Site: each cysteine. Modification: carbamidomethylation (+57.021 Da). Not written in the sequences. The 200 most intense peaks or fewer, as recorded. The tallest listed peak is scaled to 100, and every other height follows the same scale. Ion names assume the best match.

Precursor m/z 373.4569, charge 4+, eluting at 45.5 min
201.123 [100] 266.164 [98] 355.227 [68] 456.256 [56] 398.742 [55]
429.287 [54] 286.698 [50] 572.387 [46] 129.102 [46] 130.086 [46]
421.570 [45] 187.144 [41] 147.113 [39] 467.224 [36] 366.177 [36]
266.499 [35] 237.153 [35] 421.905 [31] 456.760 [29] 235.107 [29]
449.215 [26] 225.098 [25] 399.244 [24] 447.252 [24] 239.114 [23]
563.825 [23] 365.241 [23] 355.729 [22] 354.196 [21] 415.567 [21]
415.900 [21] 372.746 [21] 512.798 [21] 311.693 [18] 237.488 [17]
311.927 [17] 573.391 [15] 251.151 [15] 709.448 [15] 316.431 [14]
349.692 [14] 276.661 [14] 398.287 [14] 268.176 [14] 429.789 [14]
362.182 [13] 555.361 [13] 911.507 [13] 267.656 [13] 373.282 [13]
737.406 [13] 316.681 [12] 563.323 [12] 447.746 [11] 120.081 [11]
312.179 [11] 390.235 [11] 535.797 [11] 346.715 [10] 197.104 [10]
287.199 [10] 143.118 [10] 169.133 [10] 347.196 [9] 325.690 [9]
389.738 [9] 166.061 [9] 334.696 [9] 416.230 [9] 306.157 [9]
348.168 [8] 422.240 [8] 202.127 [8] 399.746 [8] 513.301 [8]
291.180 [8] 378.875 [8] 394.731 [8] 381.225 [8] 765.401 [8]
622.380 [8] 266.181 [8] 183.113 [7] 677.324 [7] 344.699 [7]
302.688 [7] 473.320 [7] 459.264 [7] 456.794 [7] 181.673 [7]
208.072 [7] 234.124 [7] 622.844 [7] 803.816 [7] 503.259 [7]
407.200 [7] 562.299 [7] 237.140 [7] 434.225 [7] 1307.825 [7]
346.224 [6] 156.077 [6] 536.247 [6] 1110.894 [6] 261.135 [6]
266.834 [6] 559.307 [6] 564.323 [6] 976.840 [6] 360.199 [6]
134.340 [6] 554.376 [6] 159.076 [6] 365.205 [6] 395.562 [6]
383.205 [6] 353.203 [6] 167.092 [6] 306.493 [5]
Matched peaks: 147.113 = y(1) +K, 473.320 = y(4) +RGI, 572.387 = y(5) +V, 286.698 = y(5)^2, 709.448 = y(6) +H, 355.227 = y(6)^2, 237.153 = y(6)^3, 398.742 = y(7)^2 +S, 266.164 = y(7)^3, 911.507 = y(8) +D, 456.256 = y(8)^2, 512.798 = y(9)^2 +L, 563.323 = y(10)^2 +T, 421.570 = y(11)^3 +H, 316.431 = y(11)^4, 459.264 = y(12)^3 +L, 344.699 = y(12)^4, 366.177 = b(3) +DLH, 467.224 = b(4) +T, 348.168 = b(6)^2 +LD, 129.102 = y(1)-H2O, 130.086 = y(1)-NH3, 555.361 = y(5)-NH3, 346.715 = y(6)-NH3^2, 389.738 = y(7)-H2O^2, 447.252 = y(8)-H2O^2, 447.746 = y(8)-NH3^2, 622.844 = y(11)-H2O^2, 449.215 = b(4)-H2O, 562.299 = b(5)-H2O, 677.324 = b(6)-H2O, 201.123 = a(2), 197.104 = internal-SH-CO, 225.098 = internal-SH, 239.114 = internal-HT, 251.151 = internal-LH, 202.127 = a(2) isotope, 237.488 = y(6)^3 isotope, 266.499 = y(7)^3 isotope, 266.834 = y(7)^3 2nd isotope, 287.199 = y(5)^2 isotope, 316.681 = y(11)^4 isotope, 355.729 = y(6)^2 isotope, 399.244 = y(7)^2 isotope, 399.746 = y(7)^2 2nd isotope, 421.905 = y(11)^3 isotope, 422.240 = y(11)^3 2nd isotope, 456.760 = y(8)^2 isotope, 513.301 = y(9)^2 isotope, 573.391 = y(5) isotope
Best match: DLHTLDSHVRGIK
Confidence: 0.99
Chemical formula: C64H107N21O20
Calculated monoisotopic mass: 1489.8001 Da
Precursor mass error: -1.1 ppm
Explained intensity: 63%
Cleavages seen: 10 of 12
Order not fixed by the main ion series: R10-I12

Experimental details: The proteins had been digested by trypsin. The instrument in this experiment was Orbitrap Exploris 480; ions were fragmented by HCD.